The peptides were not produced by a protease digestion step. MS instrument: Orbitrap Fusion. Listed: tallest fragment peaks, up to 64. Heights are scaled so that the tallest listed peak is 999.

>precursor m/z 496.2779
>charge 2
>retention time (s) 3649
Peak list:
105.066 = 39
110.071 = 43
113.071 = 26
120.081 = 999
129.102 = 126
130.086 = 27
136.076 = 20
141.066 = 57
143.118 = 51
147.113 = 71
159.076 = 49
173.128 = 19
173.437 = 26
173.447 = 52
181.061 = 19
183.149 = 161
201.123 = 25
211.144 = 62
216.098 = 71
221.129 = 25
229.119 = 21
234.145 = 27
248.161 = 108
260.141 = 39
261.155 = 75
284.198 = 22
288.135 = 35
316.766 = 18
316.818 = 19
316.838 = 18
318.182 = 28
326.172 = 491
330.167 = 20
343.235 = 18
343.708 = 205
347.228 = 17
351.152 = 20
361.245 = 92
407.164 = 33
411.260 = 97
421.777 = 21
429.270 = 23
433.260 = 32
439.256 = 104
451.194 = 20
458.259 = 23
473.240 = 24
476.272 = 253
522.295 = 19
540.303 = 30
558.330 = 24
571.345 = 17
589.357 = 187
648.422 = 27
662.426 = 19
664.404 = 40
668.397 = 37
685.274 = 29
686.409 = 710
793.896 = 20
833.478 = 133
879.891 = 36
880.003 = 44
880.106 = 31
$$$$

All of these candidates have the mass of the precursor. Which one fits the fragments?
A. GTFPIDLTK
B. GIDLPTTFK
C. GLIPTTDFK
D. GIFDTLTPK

A, GTFPIDLTK. b and y ions matched: 9 for A, 1 for B, 2 for C and 2 for D.

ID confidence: 0.99
Identified fragments: 120.081 [imm. F], 686.409 [y6+], 326.172 [PID internal], 476.272 [y4+], 343.708 [y6++], 589.357 [y5+], 183.149 [PI-CO internal], 833.478 [y7+], 129.102 [y1-H2O+], 248.161 [y2+], 439.256 [PIDL internal], 361.245 [y3+], 147.113 [y1+], 211.144 [PI internal], 141.066 [b2-H2O+], 159.076 [b2+], 668.397 [y6-H2O+], 288.135 [b3-H2O+], 540.303 [PIDLT internal], 130.086 [y1-NH3+], 201.123 [ID-CO internal], 473.240 [FPID internal], 458.259 [y4-H2O+], 229.119 [ID internal], 330.167 [DLT internal], 343.235 [y3-H2O+], 571.345 [y5-H2O+]